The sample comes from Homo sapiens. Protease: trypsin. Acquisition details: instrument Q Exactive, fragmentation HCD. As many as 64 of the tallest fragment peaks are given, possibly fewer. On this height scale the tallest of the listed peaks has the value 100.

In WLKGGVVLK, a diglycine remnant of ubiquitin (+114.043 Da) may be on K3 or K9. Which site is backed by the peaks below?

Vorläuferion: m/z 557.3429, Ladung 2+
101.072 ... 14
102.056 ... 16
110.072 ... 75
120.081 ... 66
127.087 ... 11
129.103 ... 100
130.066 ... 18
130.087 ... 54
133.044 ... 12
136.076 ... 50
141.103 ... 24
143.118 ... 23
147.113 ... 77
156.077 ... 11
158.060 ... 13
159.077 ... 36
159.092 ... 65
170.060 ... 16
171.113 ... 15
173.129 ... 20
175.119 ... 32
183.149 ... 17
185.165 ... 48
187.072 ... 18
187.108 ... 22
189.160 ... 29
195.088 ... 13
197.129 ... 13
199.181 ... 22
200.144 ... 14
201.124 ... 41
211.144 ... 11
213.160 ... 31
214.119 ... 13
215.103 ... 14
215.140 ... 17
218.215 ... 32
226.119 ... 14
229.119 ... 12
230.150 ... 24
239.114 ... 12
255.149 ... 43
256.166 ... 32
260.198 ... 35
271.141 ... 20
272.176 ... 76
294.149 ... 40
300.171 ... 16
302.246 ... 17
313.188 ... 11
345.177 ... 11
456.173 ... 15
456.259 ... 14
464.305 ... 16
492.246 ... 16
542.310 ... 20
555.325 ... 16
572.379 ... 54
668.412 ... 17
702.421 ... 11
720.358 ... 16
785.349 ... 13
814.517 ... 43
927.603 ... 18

Assigned site K3: WLK[GG]GGVVLK. Evidence: y_1 at 147.113 and y_2 at 260.198. Fits K3. Does not fit K9.

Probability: 99%
What each peak is: y_1-H2O at 129.103 | y_1-NH3 at 130.087 | y_1 at 147.113 | immonium W at 159.092 | GGV internal at 214.119 | GVV internal at 256.166 | y_2 at 260.198 | a_2 at 272.176 | b_2 at 300.171 | GGVV internal at 313.188 | K[GG]GGV internal at 456.259 | y_8++ at 464.305 | b_3 at 542.310 | y_6 at 572.379 | y_7 at 814.517 | y_8 at 927.603